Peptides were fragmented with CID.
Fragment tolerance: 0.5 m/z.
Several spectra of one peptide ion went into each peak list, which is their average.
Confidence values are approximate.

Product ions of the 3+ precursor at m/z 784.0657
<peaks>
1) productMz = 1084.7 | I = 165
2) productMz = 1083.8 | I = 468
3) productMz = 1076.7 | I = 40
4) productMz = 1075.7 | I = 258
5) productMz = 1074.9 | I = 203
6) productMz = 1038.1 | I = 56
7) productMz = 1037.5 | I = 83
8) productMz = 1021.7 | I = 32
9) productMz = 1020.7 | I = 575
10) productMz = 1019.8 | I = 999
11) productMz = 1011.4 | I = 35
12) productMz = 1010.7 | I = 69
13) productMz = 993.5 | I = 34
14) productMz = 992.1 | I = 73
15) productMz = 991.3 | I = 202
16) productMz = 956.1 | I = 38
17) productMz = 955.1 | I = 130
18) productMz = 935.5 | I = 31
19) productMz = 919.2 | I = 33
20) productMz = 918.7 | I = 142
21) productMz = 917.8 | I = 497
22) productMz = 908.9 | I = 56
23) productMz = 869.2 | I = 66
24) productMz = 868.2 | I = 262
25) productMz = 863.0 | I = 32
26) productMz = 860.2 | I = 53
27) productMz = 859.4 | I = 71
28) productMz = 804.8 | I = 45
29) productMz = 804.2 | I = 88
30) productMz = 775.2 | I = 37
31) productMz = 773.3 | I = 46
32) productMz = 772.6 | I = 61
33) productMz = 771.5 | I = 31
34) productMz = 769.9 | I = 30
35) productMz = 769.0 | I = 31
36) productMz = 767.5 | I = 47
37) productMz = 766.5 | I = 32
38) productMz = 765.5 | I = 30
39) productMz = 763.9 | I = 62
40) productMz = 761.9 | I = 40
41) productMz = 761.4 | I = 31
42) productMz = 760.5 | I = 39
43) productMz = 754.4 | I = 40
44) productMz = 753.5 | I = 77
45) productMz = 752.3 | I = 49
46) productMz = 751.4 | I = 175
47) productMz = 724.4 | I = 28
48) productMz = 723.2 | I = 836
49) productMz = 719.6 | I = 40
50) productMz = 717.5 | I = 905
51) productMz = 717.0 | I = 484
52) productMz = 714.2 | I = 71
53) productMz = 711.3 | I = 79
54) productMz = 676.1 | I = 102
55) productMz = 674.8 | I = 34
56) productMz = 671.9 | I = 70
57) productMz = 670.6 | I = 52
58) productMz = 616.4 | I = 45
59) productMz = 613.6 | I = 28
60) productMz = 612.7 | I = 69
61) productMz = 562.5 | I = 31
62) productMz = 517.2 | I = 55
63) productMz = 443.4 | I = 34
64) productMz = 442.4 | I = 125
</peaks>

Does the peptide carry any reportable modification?
No, there is none to report.

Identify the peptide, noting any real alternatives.
AIQGFVQTYYEDHLKDLGPR
Reliability: firm

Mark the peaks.
| m/z | ion |
|---|---|
| 442.4 | y4 |
| 443.4 | y4 iso1 |
| 517.2 | b5 |
| 616.4 | b6 |
| 671.9 | y11++ |
| 753.5 | y12++ |
| 804.2 | y13++ |
| 868.2 | y14++ |
| 917.8 | y15++ |
| 935.5 | y8 |
| 955.1 | b16++ |
| 991.3 | y16++ |
| 1019.8 | y17++ |
| 1074.9 | y18-H2O++ or y18-NH3++ |
| 1083.8 | y18++ |